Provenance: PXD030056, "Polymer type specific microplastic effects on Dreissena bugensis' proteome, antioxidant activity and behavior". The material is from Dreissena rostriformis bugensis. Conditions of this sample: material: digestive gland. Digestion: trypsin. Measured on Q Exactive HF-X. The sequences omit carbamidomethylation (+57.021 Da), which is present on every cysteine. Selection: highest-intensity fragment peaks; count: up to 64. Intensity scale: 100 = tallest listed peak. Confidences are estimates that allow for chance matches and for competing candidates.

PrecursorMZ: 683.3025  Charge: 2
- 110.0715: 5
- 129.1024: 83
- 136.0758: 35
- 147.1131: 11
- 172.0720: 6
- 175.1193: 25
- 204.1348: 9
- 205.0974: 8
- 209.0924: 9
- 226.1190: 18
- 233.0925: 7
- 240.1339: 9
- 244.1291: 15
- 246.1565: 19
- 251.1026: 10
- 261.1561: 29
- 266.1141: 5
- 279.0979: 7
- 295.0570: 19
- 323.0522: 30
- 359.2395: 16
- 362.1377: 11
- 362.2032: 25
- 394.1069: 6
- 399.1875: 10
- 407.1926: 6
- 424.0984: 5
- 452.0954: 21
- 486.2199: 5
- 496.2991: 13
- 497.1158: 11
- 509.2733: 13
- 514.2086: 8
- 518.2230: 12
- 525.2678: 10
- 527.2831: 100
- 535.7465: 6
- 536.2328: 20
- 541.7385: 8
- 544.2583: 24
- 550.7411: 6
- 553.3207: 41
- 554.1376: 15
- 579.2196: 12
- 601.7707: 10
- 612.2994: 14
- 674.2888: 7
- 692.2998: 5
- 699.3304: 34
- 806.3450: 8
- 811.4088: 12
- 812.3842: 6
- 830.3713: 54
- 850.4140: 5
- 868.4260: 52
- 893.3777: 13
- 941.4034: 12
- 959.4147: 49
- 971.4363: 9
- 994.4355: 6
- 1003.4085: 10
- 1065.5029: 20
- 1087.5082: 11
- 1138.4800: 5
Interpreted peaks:
129.1024 → y1-H2O
136.0758 → imm Y
147.1131 → y1
204.1348 → y2
244.1291 → y3-NH3
251.1026 → a2
261.1561 → y3
279.0979 → b2
362.2032 → y4
407.1926 → b3
518.2230 → b4-H2O
525.2678 → y5
535.7465 → y10-NH3²⁺
536.2328 → b4
544.2583 → y10²⁺
601.7707 → y11²⁺
612.2994 → y6
699.3304 → y7
830.3713 → y8
941.4034 → y9-H2O
959.4147 → y9
1087.5082 → y10
Possible identities:
- YDKEMSSYTGGK (99%)
Modifications: none
Elemental formula: C58H88N14O22S
Theoretical neutral mass: 1364.5918 Da
Precursor mass error: -1.0 ppm
Intensity explained: 44%
Further peaks fit a co-eluting peptide: EPGSTSNICEDR, charge 2, m/z 682.79; its peaks: y1 175.1193, y4 579.2196, y5 692.2998, y6 806.3450, y7 893.3777, y10 1138.4800